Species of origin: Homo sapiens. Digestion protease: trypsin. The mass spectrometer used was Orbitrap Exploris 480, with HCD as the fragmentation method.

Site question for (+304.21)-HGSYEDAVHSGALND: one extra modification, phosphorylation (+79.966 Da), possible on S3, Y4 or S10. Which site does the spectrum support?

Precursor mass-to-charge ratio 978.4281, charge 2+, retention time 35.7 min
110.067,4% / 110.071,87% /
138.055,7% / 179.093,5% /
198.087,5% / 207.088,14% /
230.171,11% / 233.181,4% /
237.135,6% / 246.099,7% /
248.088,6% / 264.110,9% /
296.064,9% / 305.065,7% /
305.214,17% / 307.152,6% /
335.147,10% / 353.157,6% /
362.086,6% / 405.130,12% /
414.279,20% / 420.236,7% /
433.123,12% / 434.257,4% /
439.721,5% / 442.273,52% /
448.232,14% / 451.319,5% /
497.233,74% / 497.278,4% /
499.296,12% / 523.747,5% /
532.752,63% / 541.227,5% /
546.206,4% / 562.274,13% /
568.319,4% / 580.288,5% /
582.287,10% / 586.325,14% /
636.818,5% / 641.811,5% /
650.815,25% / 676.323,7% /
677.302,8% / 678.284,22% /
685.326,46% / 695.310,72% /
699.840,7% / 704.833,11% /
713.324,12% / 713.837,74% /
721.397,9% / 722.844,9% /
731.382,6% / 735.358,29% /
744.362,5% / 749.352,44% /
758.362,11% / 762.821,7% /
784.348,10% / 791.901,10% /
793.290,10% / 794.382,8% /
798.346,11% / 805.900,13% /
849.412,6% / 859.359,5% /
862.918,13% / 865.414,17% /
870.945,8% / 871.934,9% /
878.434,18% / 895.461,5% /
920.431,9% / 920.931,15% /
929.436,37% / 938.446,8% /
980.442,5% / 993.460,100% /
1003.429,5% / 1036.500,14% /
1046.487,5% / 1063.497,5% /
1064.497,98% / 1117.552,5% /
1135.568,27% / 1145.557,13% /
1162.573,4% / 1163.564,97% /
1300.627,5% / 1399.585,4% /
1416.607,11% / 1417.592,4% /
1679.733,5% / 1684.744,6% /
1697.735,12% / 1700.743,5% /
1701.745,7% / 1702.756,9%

The answer is S10, corresponding to (+304.21)-HGSYEDAVHS(+79.97)GALND. Putting the modification on S10 matches b6 at 993.460, b7 at 1064.497 and b8 at 1163.564; putting it on Y4 does not. For b6 at 993.460, b7 at 1064.497 and b8 at 1163.564, S10 gives a match and placement on S3 gives none.

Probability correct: 99%
Ion assignments: 248.09 y2, 793.29 y7, 442.27 b1, 499.30 b2, 586.33 b3, 878.43 b5, 993.46 b6, 1064.50 b7, 532.75 b7(2+), 1163.56 b8, 582.29 b8(2+), 1300.63 b9, 650.82 b9(2+), 762.82 b11(2+), 798.35 b12(2+), 695.31 y7-98, 794.38 y8-98, 865.41 y9-98, 980.44 y10-98, 1416.61 y14-98, 568.32 b3-18, 731.38 b4-18, 1046.49 b7-18, 523.75 b7-18(2+), 1145.56 b8-18, 641.81 b9-18(2+), 685.33 b10-98(2+), 713.84 b11-98(2+), 749.35 b12-98(2+), 805.90 b13-98(2+), 862.92 b14-98(2+), 414.28 a1, 1036.50 a7, 1135.57 a8, 929.44 p-98(2+), 237.14 internal VH, 296.06 internal S(+79.97)GA, 305.07 internal HS(+79.97), 362.09 internal HS(+79.97)G, 433.12 internal HS(+79.97)GA, 110.07 imm(H), 305.21 tag ion